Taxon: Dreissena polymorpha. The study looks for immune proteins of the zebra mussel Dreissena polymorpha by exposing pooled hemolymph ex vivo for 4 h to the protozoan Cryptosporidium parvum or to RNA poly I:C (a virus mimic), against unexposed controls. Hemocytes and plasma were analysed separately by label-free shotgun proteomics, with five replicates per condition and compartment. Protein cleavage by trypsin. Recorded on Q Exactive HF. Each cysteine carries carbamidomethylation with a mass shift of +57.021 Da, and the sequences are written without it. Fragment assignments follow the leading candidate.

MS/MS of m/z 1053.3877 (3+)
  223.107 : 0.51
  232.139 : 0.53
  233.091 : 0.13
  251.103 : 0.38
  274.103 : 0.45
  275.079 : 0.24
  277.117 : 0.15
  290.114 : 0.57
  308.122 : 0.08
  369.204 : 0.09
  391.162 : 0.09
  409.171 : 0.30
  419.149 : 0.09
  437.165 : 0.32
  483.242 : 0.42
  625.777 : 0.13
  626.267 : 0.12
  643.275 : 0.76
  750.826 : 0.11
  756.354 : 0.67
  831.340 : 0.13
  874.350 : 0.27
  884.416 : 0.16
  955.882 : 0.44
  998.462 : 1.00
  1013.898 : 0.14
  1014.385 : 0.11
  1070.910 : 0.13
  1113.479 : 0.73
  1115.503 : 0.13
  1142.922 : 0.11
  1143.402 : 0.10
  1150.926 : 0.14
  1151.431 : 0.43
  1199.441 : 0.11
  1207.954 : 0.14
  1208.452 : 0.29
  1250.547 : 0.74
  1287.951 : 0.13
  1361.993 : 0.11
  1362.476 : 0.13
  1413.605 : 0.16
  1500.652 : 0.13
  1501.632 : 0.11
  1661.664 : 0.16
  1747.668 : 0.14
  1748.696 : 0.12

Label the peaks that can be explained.
m/z 232.139: y2 +GR
m/z 369.204: y3 +H
m/z 483.242: y5 +GG
m/z 643.275: y6 +C
m/z 756.354: y7 +L
m/z 884.416: y8 +Q
m/z 998.462: y9 +N
m/z 1113.479: y10 +D
m/z 1250.547: y11 +H
m/z 625.777: y11++
m/z 1413.605: y12 +Y
m/z 1500.652: y13 +S
m/z 750.826: y13++
m/z 1747.668: y15 +SC
m/z 874.350: y15++
m/z 955.882: y16++ +Y
m/z 1070.910: y18++ +DD
m/z 1150.926: y19++ +C
m/z 1207.954: y20++ +N
m/z 1287.951: y21++ +C
m/z 251.103: b2 +YS
m/z 308.122: b3 +G
m/z 437.165: b4 +E
m/z 1199.441: y20-NH3++
m/z 233.091: b2-H2O
m/z 290.114: b3-H2O
m/z 419.149: b4-H2O
m/z 223.107: a2
m/z 409.171: a4
m/z 274.103: internal SGE
m/z 275.079: internal CN
m/z 277.117: internal EF
m/z 1208.452: y20++ M+1

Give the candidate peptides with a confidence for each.
YSGEFCNCDDYSCSYHDNQLCGGHGR - 0.99

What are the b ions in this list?
b2, b3 and b4.

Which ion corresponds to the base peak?
The annotation at m/z 998.462 is y9, which stands for the last 9 residues (NQLCGGHGR), charge 1+.

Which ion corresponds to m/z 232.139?
The annotation at m/z 232.139 is y2, which stands for the last 2 residues (GR), charge 1+.